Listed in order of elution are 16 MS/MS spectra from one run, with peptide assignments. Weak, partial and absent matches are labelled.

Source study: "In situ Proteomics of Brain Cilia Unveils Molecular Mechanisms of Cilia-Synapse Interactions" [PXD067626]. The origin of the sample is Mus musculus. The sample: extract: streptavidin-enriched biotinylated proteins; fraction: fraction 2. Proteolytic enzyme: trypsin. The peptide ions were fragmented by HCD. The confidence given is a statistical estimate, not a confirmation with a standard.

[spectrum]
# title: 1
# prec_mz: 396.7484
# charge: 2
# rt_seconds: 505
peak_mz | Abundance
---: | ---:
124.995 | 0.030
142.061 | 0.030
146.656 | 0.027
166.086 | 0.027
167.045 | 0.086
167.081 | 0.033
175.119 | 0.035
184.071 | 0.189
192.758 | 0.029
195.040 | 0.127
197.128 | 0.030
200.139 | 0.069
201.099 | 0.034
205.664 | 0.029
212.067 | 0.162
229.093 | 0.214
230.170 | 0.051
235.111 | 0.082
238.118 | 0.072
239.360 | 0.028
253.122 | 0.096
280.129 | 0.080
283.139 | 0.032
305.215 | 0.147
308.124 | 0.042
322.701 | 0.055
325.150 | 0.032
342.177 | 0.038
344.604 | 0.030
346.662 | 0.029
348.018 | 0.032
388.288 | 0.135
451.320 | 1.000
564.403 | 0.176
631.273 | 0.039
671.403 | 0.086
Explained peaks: none made
Putative peptide: no reliable match
Precursor neutral mass: 791.482 Da

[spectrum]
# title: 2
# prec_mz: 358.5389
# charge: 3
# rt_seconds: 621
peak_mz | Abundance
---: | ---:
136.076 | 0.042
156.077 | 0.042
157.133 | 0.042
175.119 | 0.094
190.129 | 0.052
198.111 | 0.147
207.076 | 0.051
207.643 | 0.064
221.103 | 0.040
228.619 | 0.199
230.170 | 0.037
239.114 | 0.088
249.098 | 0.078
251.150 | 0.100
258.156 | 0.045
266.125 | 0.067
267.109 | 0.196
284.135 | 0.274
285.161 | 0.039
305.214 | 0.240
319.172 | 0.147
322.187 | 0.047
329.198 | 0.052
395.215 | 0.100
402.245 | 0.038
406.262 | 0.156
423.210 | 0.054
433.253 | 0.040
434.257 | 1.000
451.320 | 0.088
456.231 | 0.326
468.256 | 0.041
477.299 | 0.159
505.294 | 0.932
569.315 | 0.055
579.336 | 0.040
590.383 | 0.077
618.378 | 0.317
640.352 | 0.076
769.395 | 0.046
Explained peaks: none made
Putative peptide: unassigned
Precursor neutral mass: 1072.595 Da

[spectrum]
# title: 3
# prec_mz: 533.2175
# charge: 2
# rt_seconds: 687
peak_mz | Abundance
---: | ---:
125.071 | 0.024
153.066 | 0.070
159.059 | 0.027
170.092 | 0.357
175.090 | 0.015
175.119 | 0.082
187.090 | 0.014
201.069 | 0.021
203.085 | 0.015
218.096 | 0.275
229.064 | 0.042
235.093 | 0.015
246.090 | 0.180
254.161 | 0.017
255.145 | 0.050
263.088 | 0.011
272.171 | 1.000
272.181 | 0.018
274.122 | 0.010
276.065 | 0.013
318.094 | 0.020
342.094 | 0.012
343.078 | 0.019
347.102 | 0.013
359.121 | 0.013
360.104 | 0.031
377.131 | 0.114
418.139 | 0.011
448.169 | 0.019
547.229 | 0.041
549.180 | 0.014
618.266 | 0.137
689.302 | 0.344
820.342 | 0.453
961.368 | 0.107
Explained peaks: none made
Putative peptide: unassigned
Precursor neutral mass: 1064.420 Da

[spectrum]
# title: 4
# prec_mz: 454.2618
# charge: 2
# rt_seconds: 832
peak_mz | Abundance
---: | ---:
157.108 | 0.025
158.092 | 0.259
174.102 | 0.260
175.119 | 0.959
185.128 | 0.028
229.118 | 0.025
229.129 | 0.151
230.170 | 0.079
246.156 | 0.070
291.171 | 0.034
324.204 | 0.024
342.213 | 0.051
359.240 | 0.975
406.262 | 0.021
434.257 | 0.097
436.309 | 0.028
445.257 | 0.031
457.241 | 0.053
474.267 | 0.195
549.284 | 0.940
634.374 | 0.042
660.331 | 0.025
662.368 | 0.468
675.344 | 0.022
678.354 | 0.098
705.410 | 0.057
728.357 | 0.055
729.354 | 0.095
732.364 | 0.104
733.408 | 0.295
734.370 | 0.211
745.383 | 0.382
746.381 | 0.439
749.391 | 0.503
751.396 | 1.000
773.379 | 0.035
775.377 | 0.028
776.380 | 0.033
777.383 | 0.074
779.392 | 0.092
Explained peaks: none made
Putative peptide: unassigned
Precursor neutral mass: 906.509 Da

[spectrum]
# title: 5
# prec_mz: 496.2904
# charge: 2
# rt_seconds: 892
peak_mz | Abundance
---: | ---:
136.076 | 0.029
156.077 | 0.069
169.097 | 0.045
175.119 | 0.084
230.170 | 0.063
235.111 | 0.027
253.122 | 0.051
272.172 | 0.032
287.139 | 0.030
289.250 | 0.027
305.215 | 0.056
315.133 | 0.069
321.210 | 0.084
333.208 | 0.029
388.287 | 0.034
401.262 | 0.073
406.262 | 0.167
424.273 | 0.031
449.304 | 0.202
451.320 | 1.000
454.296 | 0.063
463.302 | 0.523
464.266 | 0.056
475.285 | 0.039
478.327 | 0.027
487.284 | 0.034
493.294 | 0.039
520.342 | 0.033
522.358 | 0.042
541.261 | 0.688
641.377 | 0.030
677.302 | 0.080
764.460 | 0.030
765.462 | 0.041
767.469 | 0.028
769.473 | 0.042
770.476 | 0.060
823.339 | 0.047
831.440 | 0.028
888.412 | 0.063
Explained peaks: none made
Putative peptide: not identified
Precursor neutral mass: 990.566 Da

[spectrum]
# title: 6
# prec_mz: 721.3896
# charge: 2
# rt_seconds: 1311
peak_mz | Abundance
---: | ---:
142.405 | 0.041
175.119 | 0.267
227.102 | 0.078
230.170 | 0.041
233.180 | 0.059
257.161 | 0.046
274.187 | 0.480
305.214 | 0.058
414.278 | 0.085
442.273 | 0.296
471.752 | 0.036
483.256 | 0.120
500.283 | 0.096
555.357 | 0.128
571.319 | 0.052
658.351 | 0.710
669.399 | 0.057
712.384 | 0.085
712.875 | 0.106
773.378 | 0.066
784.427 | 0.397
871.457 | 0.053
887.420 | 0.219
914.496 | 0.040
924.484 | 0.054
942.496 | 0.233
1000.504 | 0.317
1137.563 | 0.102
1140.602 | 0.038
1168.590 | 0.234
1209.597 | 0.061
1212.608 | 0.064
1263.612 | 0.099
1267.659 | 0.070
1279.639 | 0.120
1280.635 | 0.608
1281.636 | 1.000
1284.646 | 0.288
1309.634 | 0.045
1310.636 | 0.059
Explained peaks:
175.119	y1 +R
274.187	y2 +V
500.283	y4 +PE
571.319	y5 +A
658.351	y6 +S
773.378	y7 +D
887.420	y8 +N
1000.504	y9 +I
442.273	b1 +[TMTpro]-H
555.357	b2 +I
669.399	b3 +N
784.427	b4 +D
871.457	b5 +S
942.496	b6 +A
471.752	b6^2
1168.590	b8 +PE
1267.659	b9 +V
257.161	y2-17
483.256	y4-17
924.484	b6-18
414.278	a1
914.496	a6
1140.602	a8
712.384	precursor-18^2
712.875	precursor-17^2
227.102	PE internal
305.214	intact tag
Putative peptide: [TMTpro]-HINDSAPEVR, almost certain, 99%
Mods: a TMTpro tag on the N-terminus | From protein: Cytoskeleton-associated protein 5 (Ckap5, A2AGT5) | Location: 447-456 | Precursor neutral mass: 1440.765 Da | Stretches of unproven order: P7-E8

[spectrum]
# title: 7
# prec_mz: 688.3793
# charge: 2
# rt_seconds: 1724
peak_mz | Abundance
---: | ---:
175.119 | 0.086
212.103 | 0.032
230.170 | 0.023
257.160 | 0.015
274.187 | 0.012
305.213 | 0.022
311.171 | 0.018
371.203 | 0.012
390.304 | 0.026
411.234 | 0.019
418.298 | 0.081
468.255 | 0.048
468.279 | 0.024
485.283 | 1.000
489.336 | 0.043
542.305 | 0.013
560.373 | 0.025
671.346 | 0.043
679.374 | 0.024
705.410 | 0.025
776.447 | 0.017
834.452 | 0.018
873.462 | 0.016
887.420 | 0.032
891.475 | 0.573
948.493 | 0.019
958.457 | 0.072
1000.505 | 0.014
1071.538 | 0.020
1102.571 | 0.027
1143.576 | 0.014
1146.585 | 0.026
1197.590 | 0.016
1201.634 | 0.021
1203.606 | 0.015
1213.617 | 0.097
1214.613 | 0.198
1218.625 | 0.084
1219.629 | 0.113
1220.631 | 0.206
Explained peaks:
175.119	y1 +R
274.187	y2 +V
887.420	y8
1000.505	y9 +L
489.336	b2 +[TMTpro]-AL
948.493	b6
1102.571	b8 +PG
1201.634	b9 +V
257.160	y2-17
411.234	y4-17
679.374	precursor-18^2
305.213	intact tag
Putative peptide: [TMTpro]-ALQEDSPGVR, more likely than not, 80% / other, less likely, 20%
Precursor neutral mass: 1374.744 Da

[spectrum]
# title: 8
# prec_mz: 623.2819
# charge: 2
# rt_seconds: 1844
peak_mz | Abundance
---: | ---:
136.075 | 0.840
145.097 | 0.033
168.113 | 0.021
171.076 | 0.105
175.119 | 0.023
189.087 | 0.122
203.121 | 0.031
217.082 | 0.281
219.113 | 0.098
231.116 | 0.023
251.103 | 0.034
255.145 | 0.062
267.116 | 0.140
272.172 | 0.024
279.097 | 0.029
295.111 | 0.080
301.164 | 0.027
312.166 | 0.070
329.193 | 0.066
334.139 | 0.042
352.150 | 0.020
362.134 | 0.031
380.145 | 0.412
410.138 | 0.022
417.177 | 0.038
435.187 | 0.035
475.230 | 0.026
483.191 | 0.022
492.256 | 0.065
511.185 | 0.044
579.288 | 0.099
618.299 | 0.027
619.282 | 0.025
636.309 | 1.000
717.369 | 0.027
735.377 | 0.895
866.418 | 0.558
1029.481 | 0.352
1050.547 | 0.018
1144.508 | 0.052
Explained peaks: none made
Putative peptide: unidentified
Precursor neutral mass: 1244.549 Da

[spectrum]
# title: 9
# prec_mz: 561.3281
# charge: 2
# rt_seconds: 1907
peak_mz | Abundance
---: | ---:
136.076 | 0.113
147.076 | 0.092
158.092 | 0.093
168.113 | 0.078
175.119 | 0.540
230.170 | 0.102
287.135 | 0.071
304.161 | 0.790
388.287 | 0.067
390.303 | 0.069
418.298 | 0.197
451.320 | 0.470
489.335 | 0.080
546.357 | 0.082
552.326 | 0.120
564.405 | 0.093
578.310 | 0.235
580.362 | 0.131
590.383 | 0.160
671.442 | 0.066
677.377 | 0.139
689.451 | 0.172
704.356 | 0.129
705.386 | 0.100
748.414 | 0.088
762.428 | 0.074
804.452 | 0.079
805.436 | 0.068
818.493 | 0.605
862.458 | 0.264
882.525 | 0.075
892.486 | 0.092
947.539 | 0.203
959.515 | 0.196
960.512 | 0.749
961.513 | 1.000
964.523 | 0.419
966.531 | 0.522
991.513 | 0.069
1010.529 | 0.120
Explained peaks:
175.119	y1 +R
304.161	y2 +E
704.356	y6
418.298	b1 +[TMTpro]-L
489.335	b2 +A
590.383	b3 +T
689.451	b4 +V
818.493	b5 +E
947.539	b6 +E
158.092	y1-17
287.135	y2-17
671.442	b4-18
390.303	a1
552.326	precursor-18^2
Putative peptide: [TMTpro]-LATVEER, highly likely, 85% / other, less likely, 15%
Mods: a TMTpro tag on the N-terminus | From protein: SWI/SNF-related matrix-associated actin-dependent regulator of chromatin subfamily B member 1 (Smarcb1, Q9Z0H3) | Location: 54-60 | Precursor neutral mass: 1120.642 Da | Stretches of unproven order: none

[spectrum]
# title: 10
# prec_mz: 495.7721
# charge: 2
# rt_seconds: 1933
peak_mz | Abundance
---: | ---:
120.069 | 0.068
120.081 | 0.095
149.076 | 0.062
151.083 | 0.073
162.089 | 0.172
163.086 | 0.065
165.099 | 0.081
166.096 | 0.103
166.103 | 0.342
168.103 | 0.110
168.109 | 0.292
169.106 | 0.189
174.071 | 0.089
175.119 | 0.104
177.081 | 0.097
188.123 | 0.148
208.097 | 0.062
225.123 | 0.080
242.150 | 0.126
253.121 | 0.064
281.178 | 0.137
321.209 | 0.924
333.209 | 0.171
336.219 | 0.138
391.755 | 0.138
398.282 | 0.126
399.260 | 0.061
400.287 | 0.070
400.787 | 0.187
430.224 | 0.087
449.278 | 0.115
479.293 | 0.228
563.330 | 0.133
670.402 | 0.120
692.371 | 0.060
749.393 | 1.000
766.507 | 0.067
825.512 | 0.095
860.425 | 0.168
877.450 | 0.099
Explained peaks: none made
Putative peptide: no reliable match
Precursor neutral mass: 989.530 Da

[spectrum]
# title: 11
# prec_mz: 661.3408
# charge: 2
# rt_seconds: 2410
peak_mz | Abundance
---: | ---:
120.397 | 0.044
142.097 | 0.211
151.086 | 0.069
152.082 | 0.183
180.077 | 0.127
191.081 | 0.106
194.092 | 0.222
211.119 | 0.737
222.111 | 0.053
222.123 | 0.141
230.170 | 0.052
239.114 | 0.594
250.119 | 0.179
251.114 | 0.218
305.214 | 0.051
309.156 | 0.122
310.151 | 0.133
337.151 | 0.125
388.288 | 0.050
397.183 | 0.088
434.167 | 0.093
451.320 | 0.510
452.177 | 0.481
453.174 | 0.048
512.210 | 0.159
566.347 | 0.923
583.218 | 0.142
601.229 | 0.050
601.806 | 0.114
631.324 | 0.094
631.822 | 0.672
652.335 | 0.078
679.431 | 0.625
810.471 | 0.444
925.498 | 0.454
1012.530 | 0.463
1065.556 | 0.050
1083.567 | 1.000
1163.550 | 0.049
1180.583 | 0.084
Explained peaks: none made
Putative peptide: unidentified
Precursor neutral mass: 1320.667 Da

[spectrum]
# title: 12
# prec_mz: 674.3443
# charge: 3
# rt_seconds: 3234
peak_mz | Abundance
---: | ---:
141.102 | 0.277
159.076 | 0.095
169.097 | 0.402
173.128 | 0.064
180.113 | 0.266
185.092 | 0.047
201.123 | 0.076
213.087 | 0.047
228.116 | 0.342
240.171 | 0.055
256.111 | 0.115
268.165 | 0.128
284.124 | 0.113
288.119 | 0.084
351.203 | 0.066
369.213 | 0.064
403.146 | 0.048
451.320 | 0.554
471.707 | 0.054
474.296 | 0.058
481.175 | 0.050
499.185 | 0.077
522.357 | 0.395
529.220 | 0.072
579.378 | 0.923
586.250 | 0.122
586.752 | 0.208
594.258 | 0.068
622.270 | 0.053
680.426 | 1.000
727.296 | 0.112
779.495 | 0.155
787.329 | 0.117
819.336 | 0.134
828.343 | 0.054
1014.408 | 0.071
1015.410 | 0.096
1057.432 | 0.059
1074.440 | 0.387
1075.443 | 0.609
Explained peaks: none made
Putative peptide: no reliable match
Precursor neutral mass: 2020.011 Da

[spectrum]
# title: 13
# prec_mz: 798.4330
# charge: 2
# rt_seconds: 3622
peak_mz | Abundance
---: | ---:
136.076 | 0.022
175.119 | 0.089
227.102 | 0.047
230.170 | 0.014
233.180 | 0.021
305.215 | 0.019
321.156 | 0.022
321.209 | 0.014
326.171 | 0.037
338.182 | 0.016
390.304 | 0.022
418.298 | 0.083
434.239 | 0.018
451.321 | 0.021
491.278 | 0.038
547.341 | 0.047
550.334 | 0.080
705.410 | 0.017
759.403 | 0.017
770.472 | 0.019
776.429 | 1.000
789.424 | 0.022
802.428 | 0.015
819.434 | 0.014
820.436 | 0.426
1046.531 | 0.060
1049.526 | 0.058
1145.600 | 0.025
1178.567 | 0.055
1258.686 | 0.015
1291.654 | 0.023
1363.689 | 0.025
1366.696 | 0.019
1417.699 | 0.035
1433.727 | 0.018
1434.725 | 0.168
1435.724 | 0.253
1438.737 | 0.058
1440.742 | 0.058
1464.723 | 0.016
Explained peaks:
175.119	y1 +R
338.182	y2 +Y
550.334	y4 +VL
776.429	y6 +PE
1049.526	y9 +GTD
1178.567	y10 +E
418.298	b1 +[TMTpro]-L
547.341	b2 +E
705.410	b4 +GT
820.436	b5 +D
1046.531	b7 +PE
1145.600	b8 +V
1258.686	b9 +L
321.156	y2-17
434.239	y3-17
759.403	y6-17
802.428	b5-18
390.304	a1
789.424	precursor-18^2
227.102	PE internal
326.171	PEV internal
136.076	imm. Y
305.215	intact tag
Putative peptide: [TMTpro]-LEGTDPEVLYR, almost certain, 99%
Mods: a TMTpro tag on the N-terminus | From protein: E3 ubiquitin-protein ligase HECTD3 (Hectd3, Q3U487) | Location: 396-406 | Precursor neutral mass: 1594.851 Da | Stretches of unproven order: G3-T4, P6-E7

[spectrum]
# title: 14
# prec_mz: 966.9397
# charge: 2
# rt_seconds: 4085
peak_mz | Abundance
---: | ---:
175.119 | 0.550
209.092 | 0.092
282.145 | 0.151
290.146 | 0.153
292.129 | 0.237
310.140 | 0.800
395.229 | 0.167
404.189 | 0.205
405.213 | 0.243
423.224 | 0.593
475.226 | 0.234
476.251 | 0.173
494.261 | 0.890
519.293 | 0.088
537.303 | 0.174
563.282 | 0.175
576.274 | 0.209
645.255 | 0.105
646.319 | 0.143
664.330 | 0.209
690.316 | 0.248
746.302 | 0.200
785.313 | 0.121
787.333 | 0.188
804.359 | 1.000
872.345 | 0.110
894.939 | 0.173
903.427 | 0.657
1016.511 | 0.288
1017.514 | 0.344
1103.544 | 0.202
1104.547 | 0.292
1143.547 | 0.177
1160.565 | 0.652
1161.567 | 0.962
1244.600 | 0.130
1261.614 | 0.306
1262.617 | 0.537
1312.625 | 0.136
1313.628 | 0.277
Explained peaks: none made
Putative peptide: no reliable match
Precursor neutral mass: 1931.865 Da

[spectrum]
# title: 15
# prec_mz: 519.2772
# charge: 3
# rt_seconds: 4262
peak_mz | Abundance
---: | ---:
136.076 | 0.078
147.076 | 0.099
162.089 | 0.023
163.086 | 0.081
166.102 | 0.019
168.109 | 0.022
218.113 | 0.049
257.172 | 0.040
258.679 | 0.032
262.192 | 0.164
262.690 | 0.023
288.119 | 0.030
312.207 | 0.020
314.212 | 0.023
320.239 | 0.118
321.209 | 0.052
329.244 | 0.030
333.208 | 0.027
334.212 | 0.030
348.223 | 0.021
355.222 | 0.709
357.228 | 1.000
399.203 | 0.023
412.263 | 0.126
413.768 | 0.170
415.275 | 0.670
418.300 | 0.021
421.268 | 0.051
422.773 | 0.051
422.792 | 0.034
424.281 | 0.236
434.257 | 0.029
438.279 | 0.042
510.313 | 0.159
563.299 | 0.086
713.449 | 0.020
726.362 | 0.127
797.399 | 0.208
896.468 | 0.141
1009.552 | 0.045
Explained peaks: none made
Putative peptide: unknown
Precursor neutral mass: 1554.810 Da

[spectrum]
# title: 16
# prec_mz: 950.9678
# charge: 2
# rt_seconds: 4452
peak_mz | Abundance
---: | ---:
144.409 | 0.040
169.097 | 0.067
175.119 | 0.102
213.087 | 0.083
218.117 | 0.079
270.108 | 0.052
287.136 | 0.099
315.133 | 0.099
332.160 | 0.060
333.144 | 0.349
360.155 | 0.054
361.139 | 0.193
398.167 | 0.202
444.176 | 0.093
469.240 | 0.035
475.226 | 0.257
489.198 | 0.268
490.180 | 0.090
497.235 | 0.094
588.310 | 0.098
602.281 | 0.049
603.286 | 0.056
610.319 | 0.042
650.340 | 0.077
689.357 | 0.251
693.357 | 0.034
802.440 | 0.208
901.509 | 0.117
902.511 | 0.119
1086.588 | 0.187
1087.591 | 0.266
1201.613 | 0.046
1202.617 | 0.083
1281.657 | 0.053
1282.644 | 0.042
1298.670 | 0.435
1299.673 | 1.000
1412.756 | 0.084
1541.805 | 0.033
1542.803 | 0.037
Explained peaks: none made
Putative peptide: not identified
Precursor neutral mass: 1899.921 Da